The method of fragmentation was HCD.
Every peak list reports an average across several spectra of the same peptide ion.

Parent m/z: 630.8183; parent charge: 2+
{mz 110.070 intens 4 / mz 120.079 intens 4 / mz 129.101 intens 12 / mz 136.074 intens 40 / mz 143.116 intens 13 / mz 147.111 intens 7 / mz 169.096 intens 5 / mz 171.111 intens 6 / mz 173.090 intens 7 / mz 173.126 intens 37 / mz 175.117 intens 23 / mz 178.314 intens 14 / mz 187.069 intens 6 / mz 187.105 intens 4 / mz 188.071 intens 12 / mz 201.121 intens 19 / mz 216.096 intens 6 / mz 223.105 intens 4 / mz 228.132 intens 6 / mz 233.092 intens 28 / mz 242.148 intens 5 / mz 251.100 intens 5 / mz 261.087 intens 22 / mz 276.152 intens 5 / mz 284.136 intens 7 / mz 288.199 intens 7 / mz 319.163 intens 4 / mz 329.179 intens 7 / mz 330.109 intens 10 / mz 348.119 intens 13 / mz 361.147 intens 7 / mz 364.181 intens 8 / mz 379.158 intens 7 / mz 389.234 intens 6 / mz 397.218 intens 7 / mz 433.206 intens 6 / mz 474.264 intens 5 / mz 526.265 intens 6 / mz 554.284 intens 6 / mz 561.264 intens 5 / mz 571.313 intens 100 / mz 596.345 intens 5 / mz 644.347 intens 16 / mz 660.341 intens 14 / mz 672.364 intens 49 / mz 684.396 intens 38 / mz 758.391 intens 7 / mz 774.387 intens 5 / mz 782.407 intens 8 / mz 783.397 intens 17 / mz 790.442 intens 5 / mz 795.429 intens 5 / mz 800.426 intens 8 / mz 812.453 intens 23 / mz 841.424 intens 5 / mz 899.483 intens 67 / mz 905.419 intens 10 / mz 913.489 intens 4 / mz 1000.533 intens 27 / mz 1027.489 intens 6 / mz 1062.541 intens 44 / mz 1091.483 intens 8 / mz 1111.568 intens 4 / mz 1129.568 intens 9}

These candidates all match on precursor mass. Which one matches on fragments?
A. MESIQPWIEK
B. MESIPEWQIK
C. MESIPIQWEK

Option A. Matching b and y ions: 10 for A, 7 for B and 8 for C.

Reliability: 99%
Peak assignments:
- y1, 147.111
- y2, 276.152
- y3, 389.234
- y5, 672.364
- y6, 800.426
- y7, 913.489
- y8, 1000.533
- y9, 1129.568
- b2, 261.087
- b3, 348.119
- y1-H2O, 129.101
- y6-H2O, 782.407
- y6-NH3, 783.397
- y9-H2O, 1111.568
- b3-H2O, 330.109
- a2, 233.092
- internal SIQ, 329.179
- internal PWI, 397.218
- internal PWIE, 526.265